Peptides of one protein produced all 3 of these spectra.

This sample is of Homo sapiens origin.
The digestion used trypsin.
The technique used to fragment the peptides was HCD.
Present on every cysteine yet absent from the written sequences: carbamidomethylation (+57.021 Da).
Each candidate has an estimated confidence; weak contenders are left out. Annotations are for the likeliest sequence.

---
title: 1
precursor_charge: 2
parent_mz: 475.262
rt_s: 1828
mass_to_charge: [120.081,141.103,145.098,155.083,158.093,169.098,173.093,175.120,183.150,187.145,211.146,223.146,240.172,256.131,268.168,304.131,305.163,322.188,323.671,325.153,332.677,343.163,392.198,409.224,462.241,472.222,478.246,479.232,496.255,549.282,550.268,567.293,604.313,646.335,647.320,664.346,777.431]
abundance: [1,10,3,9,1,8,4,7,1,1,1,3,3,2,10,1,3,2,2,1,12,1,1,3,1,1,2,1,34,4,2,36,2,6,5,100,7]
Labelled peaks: {"Imm-F": 120.081, "int PA-CO": 141.103, "a2": 145.098, "b2-H2O": 155.083, "y1-NH3": 158.093, "int PA": 169.098, "b2": 173.093, "y1": 175.120, "int LP-CO": 183.150, "int LP": 211.146, "int PAS": 256.131, "b3-H2O": 268.168, "y2-NH3": 305.163, "y2": 322.188, "y6-H2O^2": 323.671, "y6^2": 332.677, "int PASS": 343.163, "y3-NH3": 392.198, "y3": 409.224, "y4-H2O": 478.246, "y4-NH3": 479.232, "y4": 496.255, "y5-H2O": 549.282, "y5-NH3": 550.268, "y5": 567.293, "y6-H2O": 646.335, "y6-NH3": 647.320, "y6": 664.346, "y7": 777.431}
Best match: ATLPASSFR
Certainty: 0.99

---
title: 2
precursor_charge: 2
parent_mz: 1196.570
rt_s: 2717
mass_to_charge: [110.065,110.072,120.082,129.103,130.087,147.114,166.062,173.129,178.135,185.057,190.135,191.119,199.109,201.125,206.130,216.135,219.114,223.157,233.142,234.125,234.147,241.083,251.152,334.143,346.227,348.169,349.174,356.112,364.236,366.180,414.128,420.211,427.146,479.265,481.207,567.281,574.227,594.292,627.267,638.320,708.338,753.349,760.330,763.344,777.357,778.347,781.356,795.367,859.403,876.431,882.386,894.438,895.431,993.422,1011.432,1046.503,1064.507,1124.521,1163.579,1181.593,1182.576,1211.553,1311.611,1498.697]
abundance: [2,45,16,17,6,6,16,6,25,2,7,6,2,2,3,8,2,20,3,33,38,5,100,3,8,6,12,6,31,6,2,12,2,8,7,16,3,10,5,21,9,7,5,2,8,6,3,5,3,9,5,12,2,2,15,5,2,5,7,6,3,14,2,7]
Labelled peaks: {"Imm-H": 110.072, "Imm-F": 120.082, "y1-H2O": 129.103, "y1-NH3": 130.087, "y1": 147.114, "int TV-CO": 173.129, "int AF-CO": 191.119, "int TV": 201.125, "y2-H2O": 216.135, "int AF": 219.114, "a2": 223.157, "b2-H2O": 233.142, "y2": 234.147, "b2": 251.152, "int DAF": 334.143, "b3-H2O": 346.227, "y3": 349.174, "b3": 364.236, "int HLD": 366.180, "y4": 420.211, "b4": 479.265, "int HLDD": 481.207, "y5": 567.281, "b5": 594.292, "y6": 638.320, "b6": 708.338, "y7": 753.349, "b7-H2O": 777.357, "b7-NH3": 778.347, "b7": 795.367, "b8-H2O": 876.431, "y8": 882.386, "b8": 894.438, "y9-H2O": 993.422, "y9": 1011.432, "b10-H2O": 1064.507, "y10": 1124.521, "b11-H2O": 1163.579, "b11": 1181.593, "y11": 1211.553, "y14": 1498.697}
Best match: LHLDDNSVSTVSIEEDAFADSK
Certainty: 0.99

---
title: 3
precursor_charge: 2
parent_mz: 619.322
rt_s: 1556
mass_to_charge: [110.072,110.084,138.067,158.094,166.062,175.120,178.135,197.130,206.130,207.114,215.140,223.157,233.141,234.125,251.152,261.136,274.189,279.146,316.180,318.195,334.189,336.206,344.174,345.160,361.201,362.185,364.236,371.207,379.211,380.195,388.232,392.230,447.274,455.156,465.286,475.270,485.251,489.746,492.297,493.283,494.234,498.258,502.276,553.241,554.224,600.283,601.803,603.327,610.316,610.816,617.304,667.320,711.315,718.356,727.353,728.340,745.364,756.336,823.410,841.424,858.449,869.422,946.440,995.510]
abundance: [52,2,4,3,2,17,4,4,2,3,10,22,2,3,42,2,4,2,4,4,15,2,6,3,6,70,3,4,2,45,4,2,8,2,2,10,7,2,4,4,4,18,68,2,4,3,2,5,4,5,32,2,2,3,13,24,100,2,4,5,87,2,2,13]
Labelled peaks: {"Imm-H": 110.072, "y1-NH3": 158.094, "y1": 175.120, "a2": 215.140, "int LH-CO": 223.157, "int LH": 251.152, "y2": 274.189, "b3-H2O": 362.185, "int LHL": 364.236, "y3-NH3": 371.207, "int HLQ": 379.211, "b3": 380.195, "y3": 388.232, "a4": 465.286, "b4-H2O": 475.270, "y4-NH3": 485.251, "y8-NH3^2": 489.746, "int LHLQ": 492.297, "b4": 493.283, "y8^2": 498.258, "y4": 502.276, "y5-NH3": 600.283, "b5-H2O": 603.327, "precursor-H2O^2": 610.316, "precursor-H2O^2+i": 610.816, "y5": 617.304, "b6-H2O": 718.356, "y6-H2O": 727.353, "y6-NH3": 728.340, "y6": 745.364, "y7-NH3": 841.424, "y7": 858.449, "b8-H2O": 946.440, "y8": 995.510}
Best match: ELHLQDNNVR
Certainty: 0.99

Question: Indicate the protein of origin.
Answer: Leucine-rich repeat transmembrane protein FLRT1 (FLRT1, Q9NZU1).

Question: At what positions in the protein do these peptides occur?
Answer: ELHLQDNNVR (131-140), LHLDDNSVSTVSIEEDAFADSK (156-177), ATLPASSFR (457-465).

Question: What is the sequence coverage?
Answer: 41/674 residues (6%).